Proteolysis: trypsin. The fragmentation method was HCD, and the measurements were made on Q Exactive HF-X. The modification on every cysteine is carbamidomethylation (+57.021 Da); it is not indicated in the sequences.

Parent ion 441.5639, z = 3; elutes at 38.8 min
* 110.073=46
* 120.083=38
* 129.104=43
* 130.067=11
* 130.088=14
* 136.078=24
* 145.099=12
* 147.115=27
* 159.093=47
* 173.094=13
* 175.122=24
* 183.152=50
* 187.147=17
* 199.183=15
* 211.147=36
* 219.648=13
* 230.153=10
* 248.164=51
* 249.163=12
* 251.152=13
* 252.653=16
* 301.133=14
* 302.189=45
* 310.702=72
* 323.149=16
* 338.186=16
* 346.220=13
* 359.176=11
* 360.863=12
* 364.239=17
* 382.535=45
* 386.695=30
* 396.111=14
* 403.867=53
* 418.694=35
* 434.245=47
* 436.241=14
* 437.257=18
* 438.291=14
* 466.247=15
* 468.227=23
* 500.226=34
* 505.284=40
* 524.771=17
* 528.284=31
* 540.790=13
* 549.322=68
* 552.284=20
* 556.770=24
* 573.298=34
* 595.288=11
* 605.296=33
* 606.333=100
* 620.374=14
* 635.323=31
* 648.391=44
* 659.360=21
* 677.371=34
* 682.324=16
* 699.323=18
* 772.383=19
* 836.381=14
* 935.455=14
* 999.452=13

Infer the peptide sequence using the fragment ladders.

Precursor neutral mass is 1321.670 Da (m/z 441.5639, charge state 3+).

y series from the C-terminal end, starting value H2O + H+ (19.018):
y1 175.122: +156.104 = R
y2 338.186: +163.064 = Y
y3 437.257: +99.071 = V
y4 552.284: +115.027 = D
y5 699.323: +147.039 = M(+15.99)
y6 836.381: +137.058 = H
y7 999.452: +163.071 = Y
Beyond the last y ion, up to the whole peptide (MH+): 323.23 = a gap (residues unknown)

Sequence with mass gaps: [323.23 Da]YHM[Oxidation]DVYR.

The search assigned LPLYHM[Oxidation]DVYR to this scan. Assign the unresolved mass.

LPL accounts for the 323.23 gap (calc. 323.221).
The peptide's calculated mass is 1321.649 Da.

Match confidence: near certain, 99%
Annotated peaks: immonium H at 110.073; immonium Y at 136.078; y1 at 175.122; a2 at 183.152; b2 at 211.147; y2 at 338.186; y6-64^2 at 386.695; y9^3 at 403.867; y6^2 at 418.694; y3 at 437.257; y7-64^2 at 468.227; y7^2 at 500.226; y8-64^2 at 524.771; y4 at 552.284; y8^2 at 556.770; y9-64^2 at 573.298; y9^2 at 605.296; y5-64 at 635.323; y5 at 699.323; y6-64 at 772.383; y6 at 836.381; y7 at 999.452
Likely co-fragmented peptide: LLHGQVATAWTK/3 at m/z 442.26, with y1 at 147.115; y2 at 248.164; b3 at 364.239; y3 at 434.245; y4 at 505.284; b5 at 549.322; y5 at 606.333; b6 at 648.391; y6 at 677.371